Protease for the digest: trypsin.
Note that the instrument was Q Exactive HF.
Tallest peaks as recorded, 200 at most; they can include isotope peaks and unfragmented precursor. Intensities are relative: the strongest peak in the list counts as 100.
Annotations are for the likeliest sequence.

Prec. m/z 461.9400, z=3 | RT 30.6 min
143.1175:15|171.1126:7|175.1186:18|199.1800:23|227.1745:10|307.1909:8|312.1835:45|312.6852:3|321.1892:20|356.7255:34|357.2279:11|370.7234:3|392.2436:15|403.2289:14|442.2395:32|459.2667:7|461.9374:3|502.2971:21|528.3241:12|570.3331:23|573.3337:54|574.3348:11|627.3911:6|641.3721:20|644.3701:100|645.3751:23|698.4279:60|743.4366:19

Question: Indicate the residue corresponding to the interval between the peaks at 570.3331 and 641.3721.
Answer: The difference is 71.0390, which corresponds to alanine (A), residue mass 71.0371.

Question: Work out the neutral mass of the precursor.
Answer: 1382.798 Da, where the mass equals 3 times (m/z − 1.00728).

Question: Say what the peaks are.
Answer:
175.1186 → y1 +R
403.2289 → y3 +VE
502.2971 → y4 +V
573.3337 → y5 +A
644.3701 → y6 +A
743.4366 → y7 +V
442.2395 → b4
570.3331 → b5 +K
641.3721 → b6 +A
321.1892 → b6++
370.7234 → b7++ +V
312.1835 → b6-H2O++
461.9374 → parent+++
143.1175 → internal GI-CO
171.1126 → internal GI
312.6852 → b6-H2O++ iso1
574.3348 → y5 iso1
645.3751 → y6 iso1

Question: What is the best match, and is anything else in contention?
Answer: RGIDKAVAAVVER
Chance of being right: 99%

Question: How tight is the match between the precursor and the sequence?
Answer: The calculated m/z equals 461.9404; accordingly, the error equals -0.9 ppm.

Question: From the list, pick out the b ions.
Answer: b4, b5, b6 and b7.

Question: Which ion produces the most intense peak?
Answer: mz=644.3701; ion=y6; description=the last 6 residues (AAVVER), charge 1+

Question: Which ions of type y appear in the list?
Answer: y1, y3, y4, y5, y6 and y7.